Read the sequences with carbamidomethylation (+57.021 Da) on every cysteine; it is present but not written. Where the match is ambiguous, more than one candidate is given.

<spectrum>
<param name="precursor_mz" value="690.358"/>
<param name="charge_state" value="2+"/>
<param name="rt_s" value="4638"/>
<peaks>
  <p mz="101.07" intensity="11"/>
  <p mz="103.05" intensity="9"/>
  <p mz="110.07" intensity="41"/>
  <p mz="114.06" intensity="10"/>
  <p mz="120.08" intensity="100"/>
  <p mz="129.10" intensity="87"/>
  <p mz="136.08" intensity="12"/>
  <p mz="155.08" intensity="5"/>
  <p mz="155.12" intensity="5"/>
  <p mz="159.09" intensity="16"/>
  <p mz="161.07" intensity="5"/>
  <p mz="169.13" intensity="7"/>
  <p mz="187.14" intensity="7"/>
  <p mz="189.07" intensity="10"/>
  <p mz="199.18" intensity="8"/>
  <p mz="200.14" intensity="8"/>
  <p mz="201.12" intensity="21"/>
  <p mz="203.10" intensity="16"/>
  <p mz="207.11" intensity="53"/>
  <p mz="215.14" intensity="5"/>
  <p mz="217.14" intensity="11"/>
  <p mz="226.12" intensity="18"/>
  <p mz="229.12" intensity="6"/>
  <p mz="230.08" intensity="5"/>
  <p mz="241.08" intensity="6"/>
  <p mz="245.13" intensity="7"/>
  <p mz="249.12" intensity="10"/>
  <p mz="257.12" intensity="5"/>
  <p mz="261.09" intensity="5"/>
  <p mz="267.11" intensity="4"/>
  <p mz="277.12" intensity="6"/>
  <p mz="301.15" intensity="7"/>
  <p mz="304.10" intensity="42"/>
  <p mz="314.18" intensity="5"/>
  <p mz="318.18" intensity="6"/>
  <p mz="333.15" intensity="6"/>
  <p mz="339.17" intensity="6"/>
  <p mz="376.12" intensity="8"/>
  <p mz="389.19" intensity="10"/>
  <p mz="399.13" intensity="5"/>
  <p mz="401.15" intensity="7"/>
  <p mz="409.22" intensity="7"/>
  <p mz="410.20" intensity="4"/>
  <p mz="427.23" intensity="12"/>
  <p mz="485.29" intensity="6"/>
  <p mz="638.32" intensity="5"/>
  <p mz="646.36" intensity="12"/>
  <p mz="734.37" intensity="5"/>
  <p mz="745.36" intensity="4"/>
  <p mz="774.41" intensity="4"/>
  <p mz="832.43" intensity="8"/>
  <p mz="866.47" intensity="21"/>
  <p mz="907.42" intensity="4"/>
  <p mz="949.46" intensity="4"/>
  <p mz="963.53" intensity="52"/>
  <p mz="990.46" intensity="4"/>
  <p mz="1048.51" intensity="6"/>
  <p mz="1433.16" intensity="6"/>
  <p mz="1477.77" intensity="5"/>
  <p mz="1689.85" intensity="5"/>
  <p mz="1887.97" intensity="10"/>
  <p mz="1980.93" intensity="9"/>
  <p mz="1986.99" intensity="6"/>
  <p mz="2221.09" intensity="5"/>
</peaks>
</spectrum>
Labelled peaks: 318.18 y2 +WI; 866.47 y8; 963.53 y9 +P; 189.07 b2 +GM; 304.10 b3 +D; 161.07 a2; 159.09 imm(W)
Candidates, best first:
  GMDIPPPSGPLWI | 0.99
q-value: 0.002
Species: Mus musculus
Neutral mass: 1378.701 Da
Order not shown by the fragments: G1-M2, P6-L11, W12-I13

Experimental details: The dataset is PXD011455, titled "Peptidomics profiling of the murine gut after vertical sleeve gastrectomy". The biological material was derived from Mus musculus. Experimental condition: extract: 80% acetonitrile supernatant, HLB solid phase extraction, reduced and alkylated peptides. Digestion: none; peptides measured without protease treatment. Instrument for these spectra: Q Exactive.